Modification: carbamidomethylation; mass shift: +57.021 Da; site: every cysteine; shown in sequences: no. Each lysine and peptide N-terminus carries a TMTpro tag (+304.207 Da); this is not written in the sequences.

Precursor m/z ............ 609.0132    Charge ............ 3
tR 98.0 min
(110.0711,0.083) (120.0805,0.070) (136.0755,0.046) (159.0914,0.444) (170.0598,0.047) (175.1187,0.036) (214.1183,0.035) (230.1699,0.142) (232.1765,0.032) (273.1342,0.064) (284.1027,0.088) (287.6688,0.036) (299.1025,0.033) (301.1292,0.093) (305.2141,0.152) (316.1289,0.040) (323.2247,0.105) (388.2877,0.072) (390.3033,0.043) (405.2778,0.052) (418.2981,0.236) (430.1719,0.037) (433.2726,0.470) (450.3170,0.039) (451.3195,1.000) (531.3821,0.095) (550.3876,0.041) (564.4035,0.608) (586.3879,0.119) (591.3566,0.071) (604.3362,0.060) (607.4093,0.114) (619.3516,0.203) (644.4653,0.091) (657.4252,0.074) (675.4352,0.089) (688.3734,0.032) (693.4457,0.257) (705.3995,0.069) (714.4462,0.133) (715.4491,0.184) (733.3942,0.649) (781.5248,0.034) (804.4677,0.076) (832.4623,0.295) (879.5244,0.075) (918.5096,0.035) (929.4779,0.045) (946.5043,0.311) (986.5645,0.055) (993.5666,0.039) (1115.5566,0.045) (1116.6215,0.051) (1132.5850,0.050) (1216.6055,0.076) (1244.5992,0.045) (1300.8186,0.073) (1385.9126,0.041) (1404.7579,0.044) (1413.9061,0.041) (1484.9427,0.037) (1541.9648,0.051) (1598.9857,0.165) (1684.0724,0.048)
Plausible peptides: {"QWNVNWEIK": 0.99}
Mods: only the fixed ones; Formula: C73[13C]14H131N17[15N]4O21; Calculated mass: 1824.0179 Da; Matched intensity: 66%; Cleavages seen: 8 of 8; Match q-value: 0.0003; Measured neutral mass: 1824.018 Da; Residues whose order the peaks leave open: none
Explained peaks: W immonium 159.0914 | NV internal 214.1183 | WN-CO internal 273.1342 | WN internal 301.1292 | cleaved tag 305.2141 | WE internal 316.1289 | a1 405.2778 | NWE internal 430.1719 | b1 433.2726 | y1 451.3195 | y2 564.4035 | a2 591.3566 | b2 619.3516 | y3-H2O 675.4352 | y8-NH3²⁺ 688.3734 | y3 693.4457 | a3 705.3995 | b3 733.3942 | a4 804.4677 | b4 832.4623 | y4 879.5244 | a5 918.5096 | b5-NH3 929.4779 | b5 946.5043 | y5 993.5666 | b6-NH3 1115.5566 | b6 1132.5850 | b7-NH3 1244.5992

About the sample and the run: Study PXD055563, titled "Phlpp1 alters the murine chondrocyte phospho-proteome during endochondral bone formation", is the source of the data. The sample originates from Mus musculus. Recorded for this sample: material: chondrocytes; extract: total protein (unenriched); fraction: 01. The protein sample was treated with trypsin for digestion. The measurements were made on Orbitrap Fusion Lumos.